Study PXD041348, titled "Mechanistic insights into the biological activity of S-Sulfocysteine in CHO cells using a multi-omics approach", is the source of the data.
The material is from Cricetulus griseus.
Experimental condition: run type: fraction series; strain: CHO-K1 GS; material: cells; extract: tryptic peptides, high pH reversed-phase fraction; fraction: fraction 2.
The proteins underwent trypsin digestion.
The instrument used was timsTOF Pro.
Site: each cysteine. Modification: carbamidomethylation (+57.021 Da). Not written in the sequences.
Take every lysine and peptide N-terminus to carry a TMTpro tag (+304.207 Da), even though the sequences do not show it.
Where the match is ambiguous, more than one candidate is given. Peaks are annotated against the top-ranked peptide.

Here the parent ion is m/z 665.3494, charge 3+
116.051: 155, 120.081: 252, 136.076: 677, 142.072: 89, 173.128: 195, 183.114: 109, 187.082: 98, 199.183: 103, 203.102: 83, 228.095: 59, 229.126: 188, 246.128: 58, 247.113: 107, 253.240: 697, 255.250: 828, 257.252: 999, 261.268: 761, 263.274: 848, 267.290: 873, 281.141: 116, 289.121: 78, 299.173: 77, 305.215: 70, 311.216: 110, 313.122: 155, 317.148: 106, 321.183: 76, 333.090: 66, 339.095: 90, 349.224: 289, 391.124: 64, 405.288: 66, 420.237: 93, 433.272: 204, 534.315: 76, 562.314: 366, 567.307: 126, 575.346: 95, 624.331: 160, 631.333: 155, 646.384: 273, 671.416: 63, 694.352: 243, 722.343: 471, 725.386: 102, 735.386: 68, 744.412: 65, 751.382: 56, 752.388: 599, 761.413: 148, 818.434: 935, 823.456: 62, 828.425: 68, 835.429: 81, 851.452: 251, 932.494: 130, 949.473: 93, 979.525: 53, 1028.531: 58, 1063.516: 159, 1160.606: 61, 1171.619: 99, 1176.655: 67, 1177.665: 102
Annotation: whole tag 305.215 | b1 433.272 | a2 534.315 | b2 562.314 | y5 575.346 | y6 646.384 | a3 694.352 | b3 722.343 | y7 761.413 | y8 818.434 | b4 835.429 | b5 949.473 | y10-17 1028.531 | b6 1063.516
Plausible peptides:
#1 QECLNNIGDASSLIR (confidence 99%)
Modified residues: only the fixed ones | Monoisotopic mass: 1993.0223 Da | Backbone bonds with an ion: 10 of 14 | Source protein: Transportin-2 isoform X7 (Tnpo2, A0A9J7FKS6) | Position in protein: 91-105 | Organism: Cricetulus griseus